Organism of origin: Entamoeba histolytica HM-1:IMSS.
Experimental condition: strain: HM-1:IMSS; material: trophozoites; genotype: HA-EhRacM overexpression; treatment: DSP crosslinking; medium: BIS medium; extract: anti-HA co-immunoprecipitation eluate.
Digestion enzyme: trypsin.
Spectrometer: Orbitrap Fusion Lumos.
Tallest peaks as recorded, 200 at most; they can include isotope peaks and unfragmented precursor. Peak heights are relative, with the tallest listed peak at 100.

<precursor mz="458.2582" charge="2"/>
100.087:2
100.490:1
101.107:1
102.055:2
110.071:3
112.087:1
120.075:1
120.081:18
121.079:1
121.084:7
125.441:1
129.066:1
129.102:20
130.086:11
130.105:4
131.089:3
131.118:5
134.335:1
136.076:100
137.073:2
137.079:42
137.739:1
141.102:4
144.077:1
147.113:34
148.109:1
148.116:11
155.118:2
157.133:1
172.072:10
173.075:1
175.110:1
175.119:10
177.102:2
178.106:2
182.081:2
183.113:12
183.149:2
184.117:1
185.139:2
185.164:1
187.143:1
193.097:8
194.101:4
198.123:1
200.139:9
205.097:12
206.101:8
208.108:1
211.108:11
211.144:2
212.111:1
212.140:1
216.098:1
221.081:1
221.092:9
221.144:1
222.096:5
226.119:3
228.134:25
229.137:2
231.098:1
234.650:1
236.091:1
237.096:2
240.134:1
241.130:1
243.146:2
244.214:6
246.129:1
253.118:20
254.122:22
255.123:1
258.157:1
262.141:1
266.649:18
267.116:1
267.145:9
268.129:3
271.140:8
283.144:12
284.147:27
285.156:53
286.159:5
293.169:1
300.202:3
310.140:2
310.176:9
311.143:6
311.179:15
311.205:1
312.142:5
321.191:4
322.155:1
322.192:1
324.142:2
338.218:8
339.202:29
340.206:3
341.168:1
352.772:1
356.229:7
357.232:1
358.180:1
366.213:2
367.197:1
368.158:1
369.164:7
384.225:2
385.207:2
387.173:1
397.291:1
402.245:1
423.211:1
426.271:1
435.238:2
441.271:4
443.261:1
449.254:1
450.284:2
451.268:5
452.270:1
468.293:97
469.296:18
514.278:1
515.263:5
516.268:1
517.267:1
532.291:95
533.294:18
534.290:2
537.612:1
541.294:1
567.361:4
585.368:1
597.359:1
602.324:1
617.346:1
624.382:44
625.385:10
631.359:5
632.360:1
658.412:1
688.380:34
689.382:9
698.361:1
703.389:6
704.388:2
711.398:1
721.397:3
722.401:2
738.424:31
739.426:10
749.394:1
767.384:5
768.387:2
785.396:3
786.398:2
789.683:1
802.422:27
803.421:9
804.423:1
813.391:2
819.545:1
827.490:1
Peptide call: INGVPLM[Oxidation]R, probability 0.99
PTMs: oxidation on M7
Formula: C39H70N12O11S
Calculated monoisotopic mass: 914.5008 Da
Bond coverage: 7 of 7
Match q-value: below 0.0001
Precursor neutral mass: 914.502 Da
Peaks accounted for: 112.087 is immonium R-NH3, 175.119 is y1+, 200.139 is a2+, 211.108 is b2-NH3+, 212.111 is b2-NH3+ iso1, 228.134 is b2+, 229.137 is b2+ iso1, 234.650 is y4-CH4SO++, 258.157 is y2-CH4SO+, 266.649 is y4++, 267.145 is b3-H2O+, 268.129 is b3-NH3+, 271.140 is internal-NGV, 285.156 is b3+, 286.159 is b3+ iso1, 322.155 is y2+, 356.229 is a4+, 357.232 is a4+ iso1, 358.180 is internal-PLM[Oxidation], 366.213 is b4-H2O+, 367.197 is b4-NH3+, 384.225 is b4+, 435.238 is y3+, 449.254 is p-H2O++, 468.293 is y4-CH4SO+, 469.296 is y4-CH4SO+ iso1, 514.278 is y4-H2O+, 515.263 is y4-NH3+, 516.268 is y4-NH3+ iso1, 532.291 is y4+, 533.294 is y4+ iso1, 567.361 is y5-CH4SO+, 624.382 is y6-CH4SO+, 625.385 is y6-CH4SO+ iso1, 631.359 is y5+, 632.360 is y5+ iso1, 688.380 is y6+, 689.382 is y6+ iso1, 738.424 is y7-CH4SO+, 739.426 is y7-CH4SO+ iso1, 785.396 is y7-NH3+, 786.398 is y7-NH3+ iso1, 802.422 is y7+, 803.421 is y7+ iso1, 804.423 is y7+ iso2